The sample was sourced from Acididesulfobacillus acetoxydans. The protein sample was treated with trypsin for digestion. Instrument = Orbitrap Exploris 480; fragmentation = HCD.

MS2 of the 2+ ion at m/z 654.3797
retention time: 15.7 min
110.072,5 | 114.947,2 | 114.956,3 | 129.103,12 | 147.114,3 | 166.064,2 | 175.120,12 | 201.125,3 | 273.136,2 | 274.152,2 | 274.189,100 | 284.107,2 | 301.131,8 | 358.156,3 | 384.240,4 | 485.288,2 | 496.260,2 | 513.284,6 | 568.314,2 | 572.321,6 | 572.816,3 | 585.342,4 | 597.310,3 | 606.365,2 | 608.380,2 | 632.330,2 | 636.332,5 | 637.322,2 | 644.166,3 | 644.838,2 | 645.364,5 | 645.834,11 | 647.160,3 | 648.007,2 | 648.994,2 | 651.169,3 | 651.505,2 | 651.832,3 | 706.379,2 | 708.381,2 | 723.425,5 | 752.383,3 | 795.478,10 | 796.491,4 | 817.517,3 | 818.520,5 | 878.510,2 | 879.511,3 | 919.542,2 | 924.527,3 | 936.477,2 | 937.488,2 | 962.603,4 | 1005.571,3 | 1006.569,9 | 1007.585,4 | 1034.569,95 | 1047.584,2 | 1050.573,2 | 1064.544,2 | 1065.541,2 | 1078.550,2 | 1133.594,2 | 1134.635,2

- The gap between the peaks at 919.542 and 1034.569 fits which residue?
  Subtraction gives 115.027, which matches the residue mass of aspartate (D) (115.027).

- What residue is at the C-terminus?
  Arginine, symbol R.

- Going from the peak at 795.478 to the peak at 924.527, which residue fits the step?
  It works out to 129.049, which fits glutamate (E) (residue mass 129.043).

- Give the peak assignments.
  [(175.120, "y1"), (274.189, "y2"), (585.342, "y5"), (795.478, "y7"), (924.527, "y8"), (384.240, "b4"), (513.284, "b5"), (723.425, "b7"), (919.542, "b9"), (1034.569, "b10"), (568.314, "y5-17"), (496.260, "b5-17"), (485.288, "a5"), (645.364, "p-18^2")]

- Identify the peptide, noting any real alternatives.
  IGGREPIPVDVR
ID confidence: 99%

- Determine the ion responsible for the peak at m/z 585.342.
  mz=585.342; ion=y5; description=the last 5 residues (PVDVR), charge 1+

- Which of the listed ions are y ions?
  y1, y2, y5, y7 and y8.